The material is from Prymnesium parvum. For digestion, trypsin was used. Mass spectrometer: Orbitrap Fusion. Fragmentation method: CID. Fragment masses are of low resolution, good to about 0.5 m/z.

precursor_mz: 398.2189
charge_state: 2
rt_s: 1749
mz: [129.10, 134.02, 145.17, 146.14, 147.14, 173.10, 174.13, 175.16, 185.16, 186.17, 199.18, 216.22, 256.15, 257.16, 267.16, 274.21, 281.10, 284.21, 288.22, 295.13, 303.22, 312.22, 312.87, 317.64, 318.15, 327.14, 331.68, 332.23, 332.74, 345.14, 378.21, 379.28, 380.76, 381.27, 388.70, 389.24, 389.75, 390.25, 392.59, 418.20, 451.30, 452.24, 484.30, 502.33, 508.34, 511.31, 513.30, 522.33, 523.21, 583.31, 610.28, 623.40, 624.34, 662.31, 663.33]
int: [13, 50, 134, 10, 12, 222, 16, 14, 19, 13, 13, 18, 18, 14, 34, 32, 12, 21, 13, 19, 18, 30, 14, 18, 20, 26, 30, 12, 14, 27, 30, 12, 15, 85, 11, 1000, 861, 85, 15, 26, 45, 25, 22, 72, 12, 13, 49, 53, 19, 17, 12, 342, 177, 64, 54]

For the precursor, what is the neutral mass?
By the relation M = (m/z − 1.00728) × 2, M is 794.423 Da.

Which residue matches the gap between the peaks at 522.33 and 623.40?
The peaks are 101.07 apart, matching threonine (T) with residue mass 101.05.

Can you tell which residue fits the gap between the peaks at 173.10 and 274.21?
Subtraction gives 101.11, which matches the residue mass of threonine (T) (101.05).

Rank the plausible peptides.
TATAYLR
ID confidence: high, 98%

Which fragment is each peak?
389.24 [p-18^2]; 623.40 [y5]; 173.10 [b2]; 624.34 [y5 isotope]; 145.17 [a2]; 522.33 [y4]; 451.30 [y3]; 274.21 [b3]; 312.22 [y5^2]; 345.14 [b4]; 327.14 [b4-18]; 523.21 [y4 isotope]